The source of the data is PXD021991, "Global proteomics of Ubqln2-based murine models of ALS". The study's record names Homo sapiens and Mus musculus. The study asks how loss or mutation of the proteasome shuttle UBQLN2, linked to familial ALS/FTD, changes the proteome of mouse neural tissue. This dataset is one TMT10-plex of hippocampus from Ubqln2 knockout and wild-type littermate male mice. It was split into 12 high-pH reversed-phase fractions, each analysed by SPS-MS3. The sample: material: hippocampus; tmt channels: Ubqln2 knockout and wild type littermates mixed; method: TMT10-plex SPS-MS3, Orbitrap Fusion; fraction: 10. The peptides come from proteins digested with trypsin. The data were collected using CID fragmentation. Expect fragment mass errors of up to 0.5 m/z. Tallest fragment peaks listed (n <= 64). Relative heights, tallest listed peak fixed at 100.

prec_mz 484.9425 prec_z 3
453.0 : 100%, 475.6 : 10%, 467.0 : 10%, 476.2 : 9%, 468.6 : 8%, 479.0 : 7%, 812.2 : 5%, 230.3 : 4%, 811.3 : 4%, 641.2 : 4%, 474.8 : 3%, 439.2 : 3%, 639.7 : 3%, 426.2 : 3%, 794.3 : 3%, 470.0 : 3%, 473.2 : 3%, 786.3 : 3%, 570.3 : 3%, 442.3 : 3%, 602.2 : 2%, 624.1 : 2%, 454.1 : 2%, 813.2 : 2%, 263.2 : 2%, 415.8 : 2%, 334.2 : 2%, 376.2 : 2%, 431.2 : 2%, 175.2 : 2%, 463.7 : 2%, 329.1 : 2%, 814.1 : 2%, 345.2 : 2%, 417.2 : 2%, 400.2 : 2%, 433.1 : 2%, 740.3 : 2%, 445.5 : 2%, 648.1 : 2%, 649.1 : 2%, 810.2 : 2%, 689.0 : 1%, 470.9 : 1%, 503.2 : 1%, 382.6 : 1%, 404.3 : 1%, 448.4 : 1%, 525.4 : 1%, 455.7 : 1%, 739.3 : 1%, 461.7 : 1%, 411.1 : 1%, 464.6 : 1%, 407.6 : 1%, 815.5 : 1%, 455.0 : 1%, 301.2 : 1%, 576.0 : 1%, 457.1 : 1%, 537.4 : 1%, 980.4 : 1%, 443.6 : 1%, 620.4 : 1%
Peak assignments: 479.0 -> p-H2O 3+; 474.8 -> b7 2+; 639.7 -> b10 2+; 426.2 -> b6 2+; 473.2 -> b2; 786.3 -> y7; 570.3 -> b3; 442.3 -> y8 2+; 602.2 -> y5; 334.2 -> b4 2+
Sequence: [TMT6plex]-RSPPPSPTTQR
Reliability: high, 90%
Mods: a TMT 6/10/11-plex tag on the N-terminus; Error: +0.6 ppm; Share of listed intensity explained: 12%; Bond coverage: 6 of 10; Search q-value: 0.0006; Measured neutral mass: 1451.806 Da; Order taken from the database: R1-S2, P5-S6, T8-Q10